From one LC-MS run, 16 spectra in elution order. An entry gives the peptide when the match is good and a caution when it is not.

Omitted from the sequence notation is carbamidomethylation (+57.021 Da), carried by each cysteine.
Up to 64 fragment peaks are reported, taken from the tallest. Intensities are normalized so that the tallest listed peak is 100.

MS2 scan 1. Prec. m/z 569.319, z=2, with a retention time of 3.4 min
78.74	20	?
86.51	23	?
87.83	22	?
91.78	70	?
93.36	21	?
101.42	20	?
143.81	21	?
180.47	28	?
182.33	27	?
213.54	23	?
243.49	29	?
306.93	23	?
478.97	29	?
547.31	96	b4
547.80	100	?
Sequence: RNLYM[+15.9949]RIR
Confidence: toss-up

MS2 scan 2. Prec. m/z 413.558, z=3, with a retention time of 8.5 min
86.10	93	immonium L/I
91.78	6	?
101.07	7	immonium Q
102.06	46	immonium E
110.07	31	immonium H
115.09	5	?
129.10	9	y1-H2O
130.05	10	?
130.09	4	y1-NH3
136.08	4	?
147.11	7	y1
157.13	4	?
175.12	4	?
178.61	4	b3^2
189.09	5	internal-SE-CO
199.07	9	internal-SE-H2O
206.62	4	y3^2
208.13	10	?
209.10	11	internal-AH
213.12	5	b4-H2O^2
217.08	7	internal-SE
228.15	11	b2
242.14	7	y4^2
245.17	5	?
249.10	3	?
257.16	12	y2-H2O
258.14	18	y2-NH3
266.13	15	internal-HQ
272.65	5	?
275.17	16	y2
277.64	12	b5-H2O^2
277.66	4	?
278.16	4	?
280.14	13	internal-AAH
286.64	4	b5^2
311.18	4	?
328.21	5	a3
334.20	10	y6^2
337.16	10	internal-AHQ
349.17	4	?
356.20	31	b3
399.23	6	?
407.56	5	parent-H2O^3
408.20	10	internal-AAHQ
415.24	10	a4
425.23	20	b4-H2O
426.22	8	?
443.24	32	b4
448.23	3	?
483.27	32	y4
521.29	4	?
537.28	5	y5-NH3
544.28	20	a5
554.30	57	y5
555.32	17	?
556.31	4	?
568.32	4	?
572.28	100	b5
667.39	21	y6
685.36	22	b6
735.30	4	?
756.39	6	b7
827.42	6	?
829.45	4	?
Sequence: RAQSELAAHQK
Confidence: near certain
Intensity explained: 85%
Residues whose order the peaks leave open: R1-A2

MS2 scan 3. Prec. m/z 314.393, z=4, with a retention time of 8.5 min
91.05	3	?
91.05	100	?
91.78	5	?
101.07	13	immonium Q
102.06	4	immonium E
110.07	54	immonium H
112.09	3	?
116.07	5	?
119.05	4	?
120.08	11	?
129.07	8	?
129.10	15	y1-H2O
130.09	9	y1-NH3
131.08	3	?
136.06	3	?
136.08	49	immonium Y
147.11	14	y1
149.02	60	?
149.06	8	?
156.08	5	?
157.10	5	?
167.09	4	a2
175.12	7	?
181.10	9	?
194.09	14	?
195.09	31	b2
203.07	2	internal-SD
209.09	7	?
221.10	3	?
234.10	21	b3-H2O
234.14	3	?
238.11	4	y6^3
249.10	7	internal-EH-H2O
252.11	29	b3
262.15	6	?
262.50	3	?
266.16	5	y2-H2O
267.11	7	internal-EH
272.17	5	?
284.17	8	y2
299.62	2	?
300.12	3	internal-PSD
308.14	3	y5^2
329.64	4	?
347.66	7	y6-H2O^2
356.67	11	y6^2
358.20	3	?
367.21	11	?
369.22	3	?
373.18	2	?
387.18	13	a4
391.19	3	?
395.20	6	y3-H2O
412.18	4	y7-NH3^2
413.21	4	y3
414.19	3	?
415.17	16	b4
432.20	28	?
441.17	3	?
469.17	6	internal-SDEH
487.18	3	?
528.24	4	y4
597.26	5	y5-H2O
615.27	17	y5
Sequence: HGGYQPSDEHK
Confidence: near certain
Intensity explained: 52%
Residues whose order the peaks leave open: H1-G2

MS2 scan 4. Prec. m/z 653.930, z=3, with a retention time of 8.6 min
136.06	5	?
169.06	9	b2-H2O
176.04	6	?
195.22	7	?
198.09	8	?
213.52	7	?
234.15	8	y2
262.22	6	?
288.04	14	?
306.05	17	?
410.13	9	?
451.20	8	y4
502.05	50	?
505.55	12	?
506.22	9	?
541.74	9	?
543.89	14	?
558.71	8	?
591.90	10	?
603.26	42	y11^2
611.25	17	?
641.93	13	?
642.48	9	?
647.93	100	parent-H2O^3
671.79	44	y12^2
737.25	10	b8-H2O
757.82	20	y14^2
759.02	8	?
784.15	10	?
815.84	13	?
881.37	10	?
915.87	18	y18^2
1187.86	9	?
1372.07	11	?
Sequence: EGGSDGDHPEREGGEGCSK
Confidence: very likely
Intensity explained: 47%
Residues whose order the peaks leave open: G2-D5, G6-D7, P9-E15, G16-C17, S18-K19

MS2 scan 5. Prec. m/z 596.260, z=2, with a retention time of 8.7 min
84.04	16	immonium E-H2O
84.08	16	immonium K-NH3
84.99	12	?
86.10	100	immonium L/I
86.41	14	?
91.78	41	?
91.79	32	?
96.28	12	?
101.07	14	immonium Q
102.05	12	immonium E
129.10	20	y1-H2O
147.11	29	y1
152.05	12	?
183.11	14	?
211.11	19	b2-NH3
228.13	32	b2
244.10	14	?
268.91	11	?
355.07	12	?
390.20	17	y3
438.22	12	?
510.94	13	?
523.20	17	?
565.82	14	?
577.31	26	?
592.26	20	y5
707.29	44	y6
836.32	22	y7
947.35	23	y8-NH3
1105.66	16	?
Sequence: LNQEDSDNEK
Confidence: near certain
Intensity explained: 59%
Residues whose order the peaks leave open: L1-N2, S6-D7, N8-E9

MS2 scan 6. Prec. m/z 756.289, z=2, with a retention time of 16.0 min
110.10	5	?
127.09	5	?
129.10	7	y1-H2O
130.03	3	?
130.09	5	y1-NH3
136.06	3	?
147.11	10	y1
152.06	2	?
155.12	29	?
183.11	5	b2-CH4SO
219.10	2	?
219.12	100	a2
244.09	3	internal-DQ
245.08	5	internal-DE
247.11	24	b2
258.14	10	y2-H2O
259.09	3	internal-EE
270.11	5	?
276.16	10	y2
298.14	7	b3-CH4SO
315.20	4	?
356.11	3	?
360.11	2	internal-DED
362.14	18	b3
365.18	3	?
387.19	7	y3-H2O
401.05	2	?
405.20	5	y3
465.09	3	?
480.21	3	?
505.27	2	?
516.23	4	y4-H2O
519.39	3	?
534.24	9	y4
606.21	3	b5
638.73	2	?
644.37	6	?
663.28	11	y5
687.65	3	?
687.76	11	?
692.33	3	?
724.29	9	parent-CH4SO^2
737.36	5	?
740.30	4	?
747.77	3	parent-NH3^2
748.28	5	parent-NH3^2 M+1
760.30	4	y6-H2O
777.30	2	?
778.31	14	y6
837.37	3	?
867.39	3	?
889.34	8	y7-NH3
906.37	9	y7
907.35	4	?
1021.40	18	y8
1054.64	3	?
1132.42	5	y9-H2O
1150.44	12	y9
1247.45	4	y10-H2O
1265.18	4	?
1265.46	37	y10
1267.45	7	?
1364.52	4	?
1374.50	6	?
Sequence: M[+15.9949]VDEDQDEEEEK
Confidence: near certain
Intensity explained: 72%
Residues whose order the peaks leave open: M1-V2

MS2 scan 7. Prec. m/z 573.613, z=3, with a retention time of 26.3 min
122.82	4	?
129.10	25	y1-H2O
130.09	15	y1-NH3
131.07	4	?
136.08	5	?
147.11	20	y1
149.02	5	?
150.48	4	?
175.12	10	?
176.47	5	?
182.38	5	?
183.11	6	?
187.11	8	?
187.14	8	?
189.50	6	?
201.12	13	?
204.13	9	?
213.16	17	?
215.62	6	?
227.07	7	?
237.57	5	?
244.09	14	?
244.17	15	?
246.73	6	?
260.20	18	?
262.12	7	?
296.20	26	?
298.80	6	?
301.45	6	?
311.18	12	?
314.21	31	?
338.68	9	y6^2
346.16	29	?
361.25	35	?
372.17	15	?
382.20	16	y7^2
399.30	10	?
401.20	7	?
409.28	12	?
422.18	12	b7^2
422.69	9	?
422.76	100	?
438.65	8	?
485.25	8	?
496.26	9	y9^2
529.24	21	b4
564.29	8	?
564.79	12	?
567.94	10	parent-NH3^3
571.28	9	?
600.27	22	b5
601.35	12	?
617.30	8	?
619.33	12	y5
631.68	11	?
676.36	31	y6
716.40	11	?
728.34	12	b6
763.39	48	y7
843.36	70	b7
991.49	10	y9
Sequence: RNEEAQDLSGGMQRK
Confidence: near certain
Intensity explained: 38%
Residues whose order the peaks leave open: R1-E4, G11-R14

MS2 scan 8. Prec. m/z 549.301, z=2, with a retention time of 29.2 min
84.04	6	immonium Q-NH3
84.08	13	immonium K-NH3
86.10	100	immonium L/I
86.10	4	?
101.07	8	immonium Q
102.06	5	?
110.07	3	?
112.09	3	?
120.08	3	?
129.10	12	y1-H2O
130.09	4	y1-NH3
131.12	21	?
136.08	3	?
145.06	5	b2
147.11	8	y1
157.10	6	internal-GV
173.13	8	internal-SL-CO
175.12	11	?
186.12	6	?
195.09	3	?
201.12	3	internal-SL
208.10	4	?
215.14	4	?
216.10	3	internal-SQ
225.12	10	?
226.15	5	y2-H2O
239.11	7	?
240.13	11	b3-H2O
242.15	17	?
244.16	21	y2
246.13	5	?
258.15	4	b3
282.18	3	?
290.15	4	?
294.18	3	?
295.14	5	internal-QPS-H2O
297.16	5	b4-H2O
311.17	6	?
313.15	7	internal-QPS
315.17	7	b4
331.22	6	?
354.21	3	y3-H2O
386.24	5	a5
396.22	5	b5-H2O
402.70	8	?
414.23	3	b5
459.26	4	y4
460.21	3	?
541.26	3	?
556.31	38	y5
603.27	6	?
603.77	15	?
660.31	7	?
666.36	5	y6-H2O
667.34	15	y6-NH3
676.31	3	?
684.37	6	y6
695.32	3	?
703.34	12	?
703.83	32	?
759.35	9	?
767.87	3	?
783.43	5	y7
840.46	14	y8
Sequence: GSLGVQPSQPK
Confidence: near certain
Intensity explained: 59%
Residues whose order the peaks leave open: G1-S2, S8-Q9

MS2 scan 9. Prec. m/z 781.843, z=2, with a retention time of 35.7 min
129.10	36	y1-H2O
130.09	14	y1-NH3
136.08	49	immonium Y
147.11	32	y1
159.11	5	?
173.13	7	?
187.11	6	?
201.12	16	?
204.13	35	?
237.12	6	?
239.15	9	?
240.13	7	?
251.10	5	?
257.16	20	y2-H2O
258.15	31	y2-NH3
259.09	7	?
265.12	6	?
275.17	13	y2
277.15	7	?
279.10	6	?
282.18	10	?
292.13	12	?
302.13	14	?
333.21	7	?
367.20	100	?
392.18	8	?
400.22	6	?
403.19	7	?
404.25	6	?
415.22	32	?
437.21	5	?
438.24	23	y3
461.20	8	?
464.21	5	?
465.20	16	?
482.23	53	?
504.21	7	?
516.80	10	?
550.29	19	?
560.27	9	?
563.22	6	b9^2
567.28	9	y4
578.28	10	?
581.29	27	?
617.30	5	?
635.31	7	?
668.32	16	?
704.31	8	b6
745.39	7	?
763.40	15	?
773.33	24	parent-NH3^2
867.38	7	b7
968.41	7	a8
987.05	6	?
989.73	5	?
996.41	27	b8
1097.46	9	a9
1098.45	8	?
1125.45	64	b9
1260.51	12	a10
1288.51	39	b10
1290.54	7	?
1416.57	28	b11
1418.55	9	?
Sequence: GMTREEYEEYQK
Confidence: near certain
Intensity explained: 44%
Residues whose order the peaks leave open: G1-E6

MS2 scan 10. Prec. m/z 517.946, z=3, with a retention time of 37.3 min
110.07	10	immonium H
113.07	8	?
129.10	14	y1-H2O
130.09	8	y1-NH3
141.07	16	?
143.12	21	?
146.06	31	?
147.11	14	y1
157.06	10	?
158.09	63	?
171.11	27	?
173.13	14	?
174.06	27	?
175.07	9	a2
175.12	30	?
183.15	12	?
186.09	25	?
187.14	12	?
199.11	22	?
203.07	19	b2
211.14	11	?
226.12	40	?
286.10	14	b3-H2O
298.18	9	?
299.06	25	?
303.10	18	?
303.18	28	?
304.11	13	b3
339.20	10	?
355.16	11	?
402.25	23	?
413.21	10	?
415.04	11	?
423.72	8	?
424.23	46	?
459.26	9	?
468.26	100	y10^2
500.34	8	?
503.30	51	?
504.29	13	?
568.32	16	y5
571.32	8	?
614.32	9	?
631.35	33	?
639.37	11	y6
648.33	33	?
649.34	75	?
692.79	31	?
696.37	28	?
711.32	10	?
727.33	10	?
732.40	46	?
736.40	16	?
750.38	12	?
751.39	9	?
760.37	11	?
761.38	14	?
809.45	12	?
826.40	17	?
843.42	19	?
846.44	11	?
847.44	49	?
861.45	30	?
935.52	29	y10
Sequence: SDTLTVPGAAAAGHRK
Confidence: very likely
Intensity explained: 18%
Residues whose order the peaks leave open: S1-D2, L4-V6, P7-A10, A12-R15

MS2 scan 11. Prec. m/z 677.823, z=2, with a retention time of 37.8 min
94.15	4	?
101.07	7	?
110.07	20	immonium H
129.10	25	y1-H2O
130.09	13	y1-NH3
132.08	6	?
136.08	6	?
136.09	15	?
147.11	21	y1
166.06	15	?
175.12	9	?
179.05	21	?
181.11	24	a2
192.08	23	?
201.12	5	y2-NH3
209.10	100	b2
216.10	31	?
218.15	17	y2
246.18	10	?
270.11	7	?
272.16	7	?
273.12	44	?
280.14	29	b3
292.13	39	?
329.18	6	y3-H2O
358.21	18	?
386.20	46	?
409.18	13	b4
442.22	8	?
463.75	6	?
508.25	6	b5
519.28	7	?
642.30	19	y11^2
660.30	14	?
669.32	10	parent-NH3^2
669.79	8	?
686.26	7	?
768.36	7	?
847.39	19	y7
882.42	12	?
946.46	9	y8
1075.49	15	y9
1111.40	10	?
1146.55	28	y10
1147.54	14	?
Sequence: AHAEVWNAEEAK
Confidence: near certain
Intensity explained: 49%
Residues whose order the peaks leave open: W6-E10

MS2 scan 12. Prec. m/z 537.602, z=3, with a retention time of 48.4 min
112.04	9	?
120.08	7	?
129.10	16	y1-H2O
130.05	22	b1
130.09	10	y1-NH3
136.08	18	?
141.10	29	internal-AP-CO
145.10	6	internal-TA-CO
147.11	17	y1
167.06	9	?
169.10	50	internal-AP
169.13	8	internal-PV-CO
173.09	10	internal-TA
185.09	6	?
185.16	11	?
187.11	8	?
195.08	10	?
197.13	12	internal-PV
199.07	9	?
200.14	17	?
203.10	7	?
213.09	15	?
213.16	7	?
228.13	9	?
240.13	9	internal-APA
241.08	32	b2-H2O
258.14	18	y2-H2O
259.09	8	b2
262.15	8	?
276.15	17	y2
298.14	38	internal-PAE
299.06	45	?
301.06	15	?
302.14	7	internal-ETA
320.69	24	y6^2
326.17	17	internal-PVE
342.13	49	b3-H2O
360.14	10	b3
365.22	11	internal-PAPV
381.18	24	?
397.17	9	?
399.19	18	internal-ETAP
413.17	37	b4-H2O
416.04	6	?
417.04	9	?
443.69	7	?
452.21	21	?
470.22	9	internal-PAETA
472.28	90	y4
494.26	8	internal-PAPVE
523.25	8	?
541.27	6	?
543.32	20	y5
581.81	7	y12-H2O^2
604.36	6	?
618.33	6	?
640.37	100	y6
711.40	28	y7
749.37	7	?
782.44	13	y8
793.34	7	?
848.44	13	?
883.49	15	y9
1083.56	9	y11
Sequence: [+42.0106]-SETAPAETAAPAPVEK
Confidence: near certain
Intensity explained: 70%
Residues whose order the peaks leave open: A4-P5, A6-E7, P13-V14

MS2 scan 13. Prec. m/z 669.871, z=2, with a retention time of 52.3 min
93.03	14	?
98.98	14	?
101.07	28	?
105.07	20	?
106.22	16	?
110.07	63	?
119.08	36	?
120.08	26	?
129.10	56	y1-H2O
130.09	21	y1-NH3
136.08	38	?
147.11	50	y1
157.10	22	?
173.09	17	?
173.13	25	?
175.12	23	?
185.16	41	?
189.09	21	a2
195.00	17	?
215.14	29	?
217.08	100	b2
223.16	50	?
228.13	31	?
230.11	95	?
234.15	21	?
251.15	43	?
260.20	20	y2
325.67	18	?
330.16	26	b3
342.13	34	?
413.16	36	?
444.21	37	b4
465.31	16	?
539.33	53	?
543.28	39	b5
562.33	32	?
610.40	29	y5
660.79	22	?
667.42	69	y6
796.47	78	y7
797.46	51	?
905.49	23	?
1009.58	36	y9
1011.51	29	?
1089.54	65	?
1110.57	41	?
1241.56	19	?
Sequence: SEINVEGPPRIK
Confidence: near certain
Intensity explained: 34%
Residues whose order the peaks leave open: S1-E2, P8-R10

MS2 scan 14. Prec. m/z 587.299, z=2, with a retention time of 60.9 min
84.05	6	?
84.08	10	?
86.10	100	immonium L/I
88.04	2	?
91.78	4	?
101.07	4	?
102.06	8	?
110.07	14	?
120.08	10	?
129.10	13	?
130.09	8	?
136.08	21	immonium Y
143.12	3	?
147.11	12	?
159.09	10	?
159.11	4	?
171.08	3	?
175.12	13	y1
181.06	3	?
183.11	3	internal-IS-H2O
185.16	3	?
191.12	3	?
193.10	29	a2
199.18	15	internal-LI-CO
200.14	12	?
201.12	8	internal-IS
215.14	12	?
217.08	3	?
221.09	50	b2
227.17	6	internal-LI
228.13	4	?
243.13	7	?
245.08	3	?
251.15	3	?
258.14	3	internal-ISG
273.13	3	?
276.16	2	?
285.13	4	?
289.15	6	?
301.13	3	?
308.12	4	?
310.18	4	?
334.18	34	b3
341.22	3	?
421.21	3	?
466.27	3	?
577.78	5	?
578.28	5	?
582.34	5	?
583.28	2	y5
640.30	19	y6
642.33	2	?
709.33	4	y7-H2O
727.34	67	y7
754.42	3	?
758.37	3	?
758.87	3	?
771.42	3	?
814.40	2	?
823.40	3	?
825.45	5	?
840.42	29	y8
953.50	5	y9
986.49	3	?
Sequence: GYLISGSSYAR
Confidence: near certain
Intensity explained: 63%
Residues whose order the peaks leave open: G1-Y2, S7-A10

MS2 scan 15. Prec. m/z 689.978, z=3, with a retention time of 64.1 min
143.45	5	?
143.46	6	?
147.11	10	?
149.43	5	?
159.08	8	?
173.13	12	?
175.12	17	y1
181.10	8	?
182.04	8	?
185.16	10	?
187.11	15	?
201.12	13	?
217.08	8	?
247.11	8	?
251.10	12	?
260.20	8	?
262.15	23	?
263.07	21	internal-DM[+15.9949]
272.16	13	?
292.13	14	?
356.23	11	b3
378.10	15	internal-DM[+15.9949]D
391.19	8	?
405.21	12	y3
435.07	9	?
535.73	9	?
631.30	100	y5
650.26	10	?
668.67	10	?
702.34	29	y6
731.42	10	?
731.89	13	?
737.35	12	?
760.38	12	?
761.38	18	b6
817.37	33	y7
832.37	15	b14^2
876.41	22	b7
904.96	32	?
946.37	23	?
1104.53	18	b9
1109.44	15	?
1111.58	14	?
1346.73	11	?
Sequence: KVQEEFDIDM[+15.9949]DAPETER
Confidence: near certain
Intensity explained: 45%
Residues whose order the peaks leave open: K1-Q3, E4-F6, I8-D9, P13-E14, T15-E16

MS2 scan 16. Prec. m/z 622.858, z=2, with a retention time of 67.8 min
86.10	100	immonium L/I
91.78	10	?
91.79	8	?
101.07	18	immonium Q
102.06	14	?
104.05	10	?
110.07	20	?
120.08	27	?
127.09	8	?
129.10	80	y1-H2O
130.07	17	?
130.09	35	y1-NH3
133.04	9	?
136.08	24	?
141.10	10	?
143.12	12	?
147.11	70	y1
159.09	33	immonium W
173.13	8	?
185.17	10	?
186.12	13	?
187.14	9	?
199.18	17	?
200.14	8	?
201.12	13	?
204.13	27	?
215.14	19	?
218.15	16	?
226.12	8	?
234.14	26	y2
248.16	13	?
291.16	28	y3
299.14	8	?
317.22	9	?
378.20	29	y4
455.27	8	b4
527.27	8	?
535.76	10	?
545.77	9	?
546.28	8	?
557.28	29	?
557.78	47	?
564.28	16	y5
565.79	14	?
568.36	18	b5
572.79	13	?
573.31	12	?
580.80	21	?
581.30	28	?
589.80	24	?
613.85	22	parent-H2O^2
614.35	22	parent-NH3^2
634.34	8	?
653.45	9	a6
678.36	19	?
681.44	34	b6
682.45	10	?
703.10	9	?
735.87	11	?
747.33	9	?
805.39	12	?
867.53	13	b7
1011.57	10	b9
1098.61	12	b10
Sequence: RGQILLWSGSK
Confidence: near certain
Intensity explained: 47%
Residues whose order the peaks leave open: R1-I4

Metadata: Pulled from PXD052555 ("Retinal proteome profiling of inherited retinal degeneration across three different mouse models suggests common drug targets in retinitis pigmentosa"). Taxonomy: Mus musculus. Retinal proteomes of inherited retinal degeneration mouse models were compared with age- and sex-matched wild-type mice to find shared disease pathways and possible drug targets in retinitis pigmentosa. This set holds the rd10 cohort reared in darkness to postnatal day 28, then moved to cyclic light and sampled at postnatal day 38, with 6 rd10 and 6 wild-type retinas analysed by data-dependent acquisition. The peptides result from digestion with trypsin. Instrument = Q Exactive; fragmentation = HCD.